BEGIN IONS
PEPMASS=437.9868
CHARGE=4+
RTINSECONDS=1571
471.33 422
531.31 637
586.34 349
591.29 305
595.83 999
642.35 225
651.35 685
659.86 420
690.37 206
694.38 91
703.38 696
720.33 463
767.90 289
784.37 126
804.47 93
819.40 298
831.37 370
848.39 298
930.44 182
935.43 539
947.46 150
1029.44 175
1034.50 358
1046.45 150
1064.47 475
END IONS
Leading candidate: TLESQETRAFDVPKK, probability 99%
Chemical formula: C76H125N21O26
Monoisotopic mass: 1747.9105 Da
Bonds covered: 7 of 14
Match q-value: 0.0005
Order not fixed by the main ion series: T1-L2, T7-R8, A9-D11, V12-K15
Labelled peaks: 471.33 y4, 531.31 y9++, 595.83 y10++, 651.35 y11-NH3++, 659.86 y11++, 694.38 y12-H2O++, 703.38 y12++, 767.90 y13++, 804.47 y7

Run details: The sample was obtained from Arabidopsis thaliana. Sample details: strain: Col-0; time: 2.5 weeks growth; medium: soil, 16 hour photoperiod. The protease used was trypsin. Measured on Q Exactive.